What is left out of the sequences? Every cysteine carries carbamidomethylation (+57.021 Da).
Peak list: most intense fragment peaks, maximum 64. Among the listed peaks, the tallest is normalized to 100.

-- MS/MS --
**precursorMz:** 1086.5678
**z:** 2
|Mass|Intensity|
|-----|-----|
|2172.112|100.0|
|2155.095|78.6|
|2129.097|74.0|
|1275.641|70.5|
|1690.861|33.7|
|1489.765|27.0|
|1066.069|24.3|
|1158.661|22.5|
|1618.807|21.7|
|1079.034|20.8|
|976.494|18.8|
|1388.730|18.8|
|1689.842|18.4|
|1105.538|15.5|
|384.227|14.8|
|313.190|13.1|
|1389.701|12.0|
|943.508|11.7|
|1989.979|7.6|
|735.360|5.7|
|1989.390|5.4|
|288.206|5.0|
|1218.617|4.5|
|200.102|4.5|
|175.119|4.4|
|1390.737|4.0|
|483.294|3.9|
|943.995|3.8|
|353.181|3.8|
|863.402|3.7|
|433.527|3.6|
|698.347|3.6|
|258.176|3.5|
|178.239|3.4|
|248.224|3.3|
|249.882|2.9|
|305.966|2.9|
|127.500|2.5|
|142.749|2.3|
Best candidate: ALQAVAETLGLELQASCLER
Estimated confidence: secure
Mass error: -2.1 ppm; Share of listed intensity explained: 35%; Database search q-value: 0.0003; Protein: RISC-loading complex subunit tarbp2-like isoform X1 (LOC113508570, A0A7E5X506); Residues: 279-298
Peak identities: y1 (175.119), b3 (313.190), b4 (384.227), b5 (483.294), y6 (735.360), y7 (863.402), y8 (976.494), y9 (1105.538), y10 (1218.617), y11 (1275.641), y12 (1388.730), y13 (1489.765), y14 (1618.807), y15 (1689.842)

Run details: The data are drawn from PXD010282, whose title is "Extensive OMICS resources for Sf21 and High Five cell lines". The study covers Spodoptera frugiperda and Trichoplusia ni. Sample details: strain: High Five; material: cells; extract: tryptic peptides, high pH reversed-phase prefractionated; method: MaxQuant Andromeda peak list, HCD FTMS. Proteolysis was carried out with trypsin. Multiply charged fragments may be listed at their singly charged m/z, since the data were charge-deconvoluted.